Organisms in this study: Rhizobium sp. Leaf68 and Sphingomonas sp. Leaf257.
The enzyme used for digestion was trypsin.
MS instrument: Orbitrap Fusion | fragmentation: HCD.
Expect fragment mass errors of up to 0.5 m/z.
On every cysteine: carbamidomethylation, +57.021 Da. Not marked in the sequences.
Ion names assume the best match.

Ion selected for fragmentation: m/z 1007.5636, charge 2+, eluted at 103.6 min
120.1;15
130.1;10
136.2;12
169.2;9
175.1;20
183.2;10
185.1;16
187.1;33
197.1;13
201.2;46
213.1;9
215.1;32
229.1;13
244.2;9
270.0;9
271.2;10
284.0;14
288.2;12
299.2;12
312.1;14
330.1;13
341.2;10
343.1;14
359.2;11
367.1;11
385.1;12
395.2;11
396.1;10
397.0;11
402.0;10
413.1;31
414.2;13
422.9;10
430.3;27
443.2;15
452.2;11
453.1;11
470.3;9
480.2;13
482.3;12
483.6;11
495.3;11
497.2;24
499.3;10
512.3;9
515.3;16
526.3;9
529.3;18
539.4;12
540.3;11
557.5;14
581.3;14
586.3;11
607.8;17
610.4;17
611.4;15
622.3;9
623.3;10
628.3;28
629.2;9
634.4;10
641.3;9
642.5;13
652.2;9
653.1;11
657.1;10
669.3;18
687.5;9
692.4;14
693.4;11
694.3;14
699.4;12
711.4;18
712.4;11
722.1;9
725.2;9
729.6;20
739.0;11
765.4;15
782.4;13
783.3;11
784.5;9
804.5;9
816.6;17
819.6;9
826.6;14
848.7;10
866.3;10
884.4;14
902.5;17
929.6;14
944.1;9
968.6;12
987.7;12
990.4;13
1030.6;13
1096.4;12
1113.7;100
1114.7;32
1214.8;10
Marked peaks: y1 +R at 175.1; y2 +I at 288.2; y3 +A at 359.2; y4 +A at 430.3; y6 +LV at 642.5; y8 +SS at 816.6; y9 +L at 929.6; y11 +PS at 1113.7; y12 +T at 1214.8; b2 +TI at 215.1; b4 +LD at 443.2; b6 +NA at 628.3; y3-H2O at 341.2; b2-H2O at 197.1; b5-H2O at 539.4; b6-H2O at 610.4; b8-H2O at 782.4; b9-NH3 at 884.4; a2 at 187.1; y5 or a5 at 529.3; b5 or y11++ at 557.5; b7-H2O or y7-H2O at 711.4; b6 M+1 at 629.2; y11 M+1 at 1114.7
Interpretation: TILDNATATPSLSSLVAAIR (99%)
Modifications: none
Calculated mass: 2013.1106 Da
Mass error: +1.0 ppm
Protein: Fasciclin domain-containing protein (N4G62_00530, A0ABU5LLB5)
Order not fixed by the main ion series: T1-I2, L3-D4, N5-A6, T7-A8, P10-S11, L15-V16